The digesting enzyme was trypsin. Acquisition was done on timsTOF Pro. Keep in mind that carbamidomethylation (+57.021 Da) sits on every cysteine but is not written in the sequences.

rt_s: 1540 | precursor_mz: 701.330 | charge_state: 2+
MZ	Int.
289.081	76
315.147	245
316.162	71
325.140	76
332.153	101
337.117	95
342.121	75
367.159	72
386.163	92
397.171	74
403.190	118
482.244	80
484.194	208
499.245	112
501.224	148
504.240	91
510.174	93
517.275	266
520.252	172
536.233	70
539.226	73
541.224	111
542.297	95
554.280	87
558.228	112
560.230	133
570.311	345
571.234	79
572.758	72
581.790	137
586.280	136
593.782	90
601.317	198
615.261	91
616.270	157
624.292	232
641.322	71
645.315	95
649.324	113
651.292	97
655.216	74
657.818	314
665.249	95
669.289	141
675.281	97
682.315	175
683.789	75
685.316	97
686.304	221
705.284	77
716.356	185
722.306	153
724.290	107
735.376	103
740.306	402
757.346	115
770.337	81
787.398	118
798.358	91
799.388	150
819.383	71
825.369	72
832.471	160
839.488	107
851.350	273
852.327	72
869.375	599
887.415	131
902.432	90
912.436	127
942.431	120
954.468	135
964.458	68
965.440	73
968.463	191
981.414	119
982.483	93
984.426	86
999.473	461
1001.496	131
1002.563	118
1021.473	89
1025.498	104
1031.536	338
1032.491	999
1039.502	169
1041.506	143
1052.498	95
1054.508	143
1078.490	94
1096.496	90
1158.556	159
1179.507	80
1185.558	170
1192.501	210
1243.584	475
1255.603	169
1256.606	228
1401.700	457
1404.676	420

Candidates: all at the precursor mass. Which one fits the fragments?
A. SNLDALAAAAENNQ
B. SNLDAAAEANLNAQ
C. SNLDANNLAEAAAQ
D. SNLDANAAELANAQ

Selected: D, SNLDANAAELANAQ. Matched fragment ions of the b and y series: 2 for A, 3 for B, 4 for C and 11 for D.

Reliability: 99%
Ions assigned: 332.153 is y3 | 386.163 is y4-NH3 | 403.190 is y4 | 484.194 is b5-NH3 | 499.245 is y5-NH3 | 501.224 is b5 | 615.261 is b6 | 645.315 is y6 | 669.289 is b7-NH3 | 686.304 is b7 | 716.356 is y7 | 740.306 is b8-NH3 | 757.346 is b8 | 787.398 is y8 | 869.375 is b9-NH3 | 954.468 is y10-H2O | 999.473 is b10 | 1052.498 is b11-H2O | 1255.603 is b13 | 1256.606 is b13+i